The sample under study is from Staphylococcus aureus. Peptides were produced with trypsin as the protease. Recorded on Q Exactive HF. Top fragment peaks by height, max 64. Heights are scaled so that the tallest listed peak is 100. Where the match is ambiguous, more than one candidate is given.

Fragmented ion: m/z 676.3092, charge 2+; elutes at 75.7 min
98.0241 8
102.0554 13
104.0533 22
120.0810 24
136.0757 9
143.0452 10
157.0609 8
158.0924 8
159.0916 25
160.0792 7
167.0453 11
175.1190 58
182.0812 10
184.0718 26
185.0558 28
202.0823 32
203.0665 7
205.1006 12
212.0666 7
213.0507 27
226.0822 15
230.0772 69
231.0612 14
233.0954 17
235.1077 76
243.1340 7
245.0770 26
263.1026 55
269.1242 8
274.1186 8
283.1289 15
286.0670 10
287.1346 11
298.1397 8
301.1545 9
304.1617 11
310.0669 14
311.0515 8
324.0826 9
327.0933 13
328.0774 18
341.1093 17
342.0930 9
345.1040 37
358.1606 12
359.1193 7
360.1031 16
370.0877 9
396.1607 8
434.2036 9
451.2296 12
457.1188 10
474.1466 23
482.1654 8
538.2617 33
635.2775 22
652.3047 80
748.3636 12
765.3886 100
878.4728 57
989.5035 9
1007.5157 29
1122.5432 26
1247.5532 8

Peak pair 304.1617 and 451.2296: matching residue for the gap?
The distance between the peaks is 147.0679, which fits the residue mass of phenylalanine (F), 147.0684.

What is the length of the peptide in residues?
Its length is 11 residues.

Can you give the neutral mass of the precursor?
Neutral mass: 1350.604 Da; formula: (m/z − 1.00728) × 2.

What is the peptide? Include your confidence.
1. NDDELLNSFER 99%

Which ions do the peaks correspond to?
175.12,y1
304.16,y2
451.23,y3
538.26,y4
652.30,y5
765.39,y6
878.47,y7
1007.52,y8
1122.54,y9
230.08,b2
345.10,b3
474.15,b4
158.09,y1-NH3
287.13,y2-NH3
434.20,y3-NH3
635.28,y5-NH3
748.36,y6-NH3
989.50,y8-H2O
212.07,b2-H2O
213.05,b2-NH3
327.09,b3-H2O
328.08,b3-NH3
457.12,b4-NH3
202.08,a2
203.07,int. DD-CO
231.06,int. DD
235.11,int. SF
243.13,int. EL
245.08,int. DE
342.09,int. DDE-H2O
358.16,int. DEL
360.10,int. DDE
102.06,E immonium
120.08,F immonium